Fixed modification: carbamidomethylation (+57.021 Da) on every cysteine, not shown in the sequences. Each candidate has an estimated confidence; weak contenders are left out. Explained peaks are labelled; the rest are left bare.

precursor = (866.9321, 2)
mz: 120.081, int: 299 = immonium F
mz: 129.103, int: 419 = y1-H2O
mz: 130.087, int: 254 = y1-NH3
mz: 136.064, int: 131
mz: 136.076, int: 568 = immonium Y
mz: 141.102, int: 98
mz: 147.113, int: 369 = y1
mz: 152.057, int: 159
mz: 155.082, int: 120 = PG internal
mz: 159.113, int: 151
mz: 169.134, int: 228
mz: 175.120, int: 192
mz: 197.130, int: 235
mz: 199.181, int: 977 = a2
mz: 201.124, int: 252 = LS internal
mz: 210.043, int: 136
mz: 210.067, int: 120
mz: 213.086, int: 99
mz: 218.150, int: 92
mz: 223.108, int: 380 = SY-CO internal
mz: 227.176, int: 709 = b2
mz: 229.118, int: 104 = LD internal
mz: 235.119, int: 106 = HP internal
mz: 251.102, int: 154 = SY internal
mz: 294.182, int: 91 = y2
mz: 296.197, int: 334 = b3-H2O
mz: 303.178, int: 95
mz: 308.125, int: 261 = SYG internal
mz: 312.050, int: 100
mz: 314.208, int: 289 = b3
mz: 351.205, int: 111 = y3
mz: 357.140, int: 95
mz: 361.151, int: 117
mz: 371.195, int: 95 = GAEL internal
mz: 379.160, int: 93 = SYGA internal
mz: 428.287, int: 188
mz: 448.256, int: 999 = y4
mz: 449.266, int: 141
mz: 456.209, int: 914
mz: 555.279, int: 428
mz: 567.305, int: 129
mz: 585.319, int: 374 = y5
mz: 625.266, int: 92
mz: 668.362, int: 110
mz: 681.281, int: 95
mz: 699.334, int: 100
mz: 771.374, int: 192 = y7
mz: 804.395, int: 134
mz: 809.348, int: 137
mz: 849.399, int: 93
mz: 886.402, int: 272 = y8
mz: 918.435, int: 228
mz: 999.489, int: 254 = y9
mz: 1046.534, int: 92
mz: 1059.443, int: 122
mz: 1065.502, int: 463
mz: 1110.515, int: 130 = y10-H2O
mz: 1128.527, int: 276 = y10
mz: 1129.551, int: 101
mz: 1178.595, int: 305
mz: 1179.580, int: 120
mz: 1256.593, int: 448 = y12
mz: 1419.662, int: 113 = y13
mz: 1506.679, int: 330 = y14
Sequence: ILSYGAELDADHPGFK
Match confidence: high, 99%
PTMs: none
Elemental formula: C79H117N19O25
Mass error: +1.6 ppm
Matched intensity: 61%
Residues whose order the peaks leave open: G5-A6, A10-D11

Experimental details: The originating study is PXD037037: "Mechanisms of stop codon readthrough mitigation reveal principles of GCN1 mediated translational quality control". Species in the dataset: Caenorhabditis elegans and Homo sapiens. The enzyme used for digestion was trypsin. The fragmentation method was HCD, and the measurements were made on Q Exactive HF.